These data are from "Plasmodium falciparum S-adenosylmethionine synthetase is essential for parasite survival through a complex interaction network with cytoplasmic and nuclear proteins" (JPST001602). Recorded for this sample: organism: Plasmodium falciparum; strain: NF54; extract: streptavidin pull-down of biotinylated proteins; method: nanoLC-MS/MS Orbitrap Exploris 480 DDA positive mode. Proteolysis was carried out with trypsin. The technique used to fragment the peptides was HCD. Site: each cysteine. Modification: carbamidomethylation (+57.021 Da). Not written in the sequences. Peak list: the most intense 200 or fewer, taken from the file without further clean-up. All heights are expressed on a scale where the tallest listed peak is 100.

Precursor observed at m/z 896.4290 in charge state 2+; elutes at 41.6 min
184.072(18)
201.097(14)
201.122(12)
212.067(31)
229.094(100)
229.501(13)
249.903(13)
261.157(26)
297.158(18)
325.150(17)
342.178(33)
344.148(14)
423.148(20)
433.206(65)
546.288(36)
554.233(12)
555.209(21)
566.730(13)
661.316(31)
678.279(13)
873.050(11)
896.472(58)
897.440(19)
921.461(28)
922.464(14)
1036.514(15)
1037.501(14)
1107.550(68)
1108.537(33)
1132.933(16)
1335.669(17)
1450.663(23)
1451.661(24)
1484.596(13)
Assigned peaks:
mz,ion
261.157,y2
433.206,y4
546.288,y5
661.316,y6
921.461,y8
1036.514,y9
1107.550,y10
1335.669,y12
1450.663,y13
229.094,b2
342.178,b3
212.067,b2-NH3
325.150,b3-NH3
554.233,b5-H2O
555.209,b5-NH3
201.097,a2
344.148,int LDD
922.464,y8 M+1
1451.661,y13 M+1
Ranking:
  NNLDDIADFLDIGDNK: very strong
Molecular formula: C76H118N20O30
Calculated mass: 1790.8323 Da
Precursor error: +6.2 ppm
Bonds covered: 10 of 15
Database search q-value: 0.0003
Measured neutral mass: 1790.843 Da
Termini: one end was not made by the enzyme
Order not fixed by the main ion series: D5-I6, F9-L10, G13-D14, N15-K16